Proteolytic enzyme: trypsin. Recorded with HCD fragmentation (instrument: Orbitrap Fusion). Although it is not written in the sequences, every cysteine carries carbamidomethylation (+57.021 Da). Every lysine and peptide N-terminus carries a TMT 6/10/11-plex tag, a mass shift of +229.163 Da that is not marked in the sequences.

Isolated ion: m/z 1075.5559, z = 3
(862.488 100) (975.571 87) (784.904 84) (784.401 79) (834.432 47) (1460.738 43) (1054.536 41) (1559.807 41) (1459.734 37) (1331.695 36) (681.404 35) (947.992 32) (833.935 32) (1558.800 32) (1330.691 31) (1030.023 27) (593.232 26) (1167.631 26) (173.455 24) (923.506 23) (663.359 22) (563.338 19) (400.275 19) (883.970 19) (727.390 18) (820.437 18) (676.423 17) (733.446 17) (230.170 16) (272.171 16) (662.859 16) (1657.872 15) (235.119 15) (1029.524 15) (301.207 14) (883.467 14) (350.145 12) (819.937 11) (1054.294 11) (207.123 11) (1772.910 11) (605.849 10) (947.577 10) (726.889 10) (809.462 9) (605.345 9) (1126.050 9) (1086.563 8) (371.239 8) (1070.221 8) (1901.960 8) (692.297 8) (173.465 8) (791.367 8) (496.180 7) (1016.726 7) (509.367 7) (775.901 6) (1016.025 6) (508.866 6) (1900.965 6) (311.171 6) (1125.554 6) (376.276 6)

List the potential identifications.
AVYLGELPHDQDVVEYIMNQPNVVPR
Certainty: very high

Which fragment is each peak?
internal PH-CO 207.123 | whole tag 230.170 | internal PH 235.119 | y2+ 272.171 | b1+ 301.207 | internal PNV 311.171 | internal PHD 350.145 | y3+ 371.239 | b2+ 400.275 | internal HDQD 496.180 | b3+ 563.338 | internal PHDQD 593.232 | b9++ 605.345 | b9++ isotope 605.849 | b10++ 662.859 | b10++ isotope 663.359 | b4+ 676.423 | y6+ 681.404 | internal PHDQDV 692.297 | b11++ 726.889 | b5+ 733.446 | b12++ 784.401 | b12++ isotope 784.904 | y7+ 809.462 | y14-H2O++ 820.437 | b13++ 833.935 | b13++ isotope 834.432 | b6+ 862.488 | b14++ 883.467 | b14++ isotope 883.970 | y8+ 923.506 | a7+ 947.577 | b15++ 947.992 | b7+ 975.571 | b16++ 1029.524 | b16++ isotope 1030.023 | y9+ 1054.536 | y19++ 1125.554 | y19++ isotope 1126.050 | y10+ 1167.631 | y11+ 1330.691 | y11+ isotope 1331.695 | y12+ 1459.734 | y12+ isotope 1460.738 | y13+ 1558.800 | y13+ isotope 1559.807 | y14+ 1657.872 | y15+ 1772.910 | y16+ 1900.965 | y16+ isotope 1901.960

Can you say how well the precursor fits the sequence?
-2.5 ppm, based on a calculated m/z of 1075.5586.